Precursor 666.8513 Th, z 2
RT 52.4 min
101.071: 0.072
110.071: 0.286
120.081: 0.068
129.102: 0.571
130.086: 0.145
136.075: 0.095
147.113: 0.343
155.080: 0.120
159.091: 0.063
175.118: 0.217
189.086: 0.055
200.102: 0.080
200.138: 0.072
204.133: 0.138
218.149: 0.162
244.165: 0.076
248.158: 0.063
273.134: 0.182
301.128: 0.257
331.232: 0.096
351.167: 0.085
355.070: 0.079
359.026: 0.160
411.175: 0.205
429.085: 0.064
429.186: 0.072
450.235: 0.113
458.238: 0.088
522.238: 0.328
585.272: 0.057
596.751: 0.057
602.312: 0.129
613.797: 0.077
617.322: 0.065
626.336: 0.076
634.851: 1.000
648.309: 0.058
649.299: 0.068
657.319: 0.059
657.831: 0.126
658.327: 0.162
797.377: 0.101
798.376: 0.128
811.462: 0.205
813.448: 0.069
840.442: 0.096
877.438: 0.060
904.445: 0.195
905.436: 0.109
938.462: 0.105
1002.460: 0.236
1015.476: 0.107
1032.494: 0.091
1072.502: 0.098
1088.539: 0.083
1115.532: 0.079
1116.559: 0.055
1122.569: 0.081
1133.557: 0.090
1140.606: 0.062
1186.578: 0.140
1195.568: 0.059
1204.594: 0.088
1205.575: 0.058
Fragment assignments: y1 +K (147.11) | y4 +PM(+15.99)M (522.24) | y7 +LLE (877.44) | y10 +GAQ (1133.56) | y11 +A (1204.59) | b2 +KA (200.14) | b8 (811.46) | b11 +PM(+15.99)M (1186.58) | y1-H2O (129.10) | y1-NH3 (130.09) | y4-CH4SO (458.24) | y7-CH4SO (813.45) | y10-H2O (1115.53) | y11-CH4SO (1140.61) | b11-NH3^2 (585.27) | precursor-CH4SO^2 (634.85) | precursor-H2O^2 (657.83) | precursor-NH3^2 (658.33) | Q immonium (101.07)
Assignment: KAGAQLLEPM(+15.99)MK
ID confidence: toss-up
Competing matches: KAGAQLLEPMM(+15.99)K (long shot)

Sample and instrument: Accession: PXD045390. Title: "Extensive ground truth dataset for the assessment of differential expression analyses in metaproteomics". Peptides were produced with trypsin as the protease. Mass spectrometer Orbitrap Exploris 480, fragmentation HCD.